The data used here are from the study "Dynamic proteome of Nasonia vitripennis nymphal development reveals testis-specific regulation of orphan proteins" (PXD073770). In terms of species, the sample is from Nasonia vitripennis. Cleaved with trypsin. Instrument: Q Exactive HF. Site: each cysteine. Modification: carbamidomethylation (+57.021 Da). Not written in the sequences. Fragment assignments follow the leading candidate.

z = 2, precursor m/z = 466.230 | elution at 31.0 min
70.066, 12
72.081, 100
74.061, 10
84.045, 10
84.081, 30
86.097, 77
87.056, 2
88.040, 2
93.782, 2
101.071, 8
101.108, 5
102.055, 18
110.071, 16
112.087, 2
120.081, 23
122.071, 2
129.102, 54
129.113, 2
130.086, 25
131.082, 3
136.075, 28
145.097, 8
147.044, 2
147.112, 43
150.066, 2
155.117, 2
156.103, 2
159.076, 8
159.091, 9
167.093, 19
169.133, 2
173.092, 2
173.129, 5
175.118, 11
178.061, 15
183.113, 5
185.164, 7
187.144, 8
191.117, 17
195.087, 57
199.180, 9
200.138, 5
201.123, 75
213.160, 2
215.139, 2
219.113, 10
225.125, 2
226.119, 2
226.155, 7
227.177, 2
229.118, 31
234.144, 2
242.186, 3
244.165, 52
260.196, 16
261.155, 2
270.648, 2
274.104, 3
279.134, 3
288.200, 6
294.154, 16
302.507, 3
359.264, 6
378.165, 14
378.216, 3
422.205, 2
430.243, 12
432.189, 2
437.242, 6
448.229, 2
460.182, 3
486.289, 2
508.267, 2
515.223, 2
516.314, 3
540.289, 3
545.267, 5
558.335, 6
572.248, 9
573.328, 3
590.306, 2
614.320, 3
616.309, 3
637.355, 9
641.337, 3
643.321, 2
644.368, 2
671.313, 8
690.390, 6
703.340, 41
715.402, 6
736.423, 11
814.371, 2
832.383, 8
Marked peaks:
147.112 y1
244.165 y2
430.243 y3
545.267 y4
616.309 y5
703.340 y6
832.383 y7
229.118 b2
129.102 y1-H2O
130.086 y1-NH3
226.155 y2-H2O
814.371 y7-H2O
201.123 a2
274.104 int SAD
460.182 int SADW
70.066 immonium P
72.081 immonium V
84.045 immonium E-H2O
84.081 immonium K-NH3
88.040 immonium D
101.108 immonium K
102.055 immonium E
159.091 immonium W
Candidate: VESADWPK, probability 0.99
Calculated mass: 930.4447 Da; Bonds covered: 7 of 7; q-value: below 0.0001; Taxon: Nasonia vitripennis; Neutral mass: 930.445 Da; Order taken from the database: none
Another precursor seems to contribute: GHVYDVLK/2 at m/z 465.76, with b2 195.087, y2 260.196, b3 294.154, y3 359.264, b5 572.248, y5 637.355, b6 671.313, y6 736.423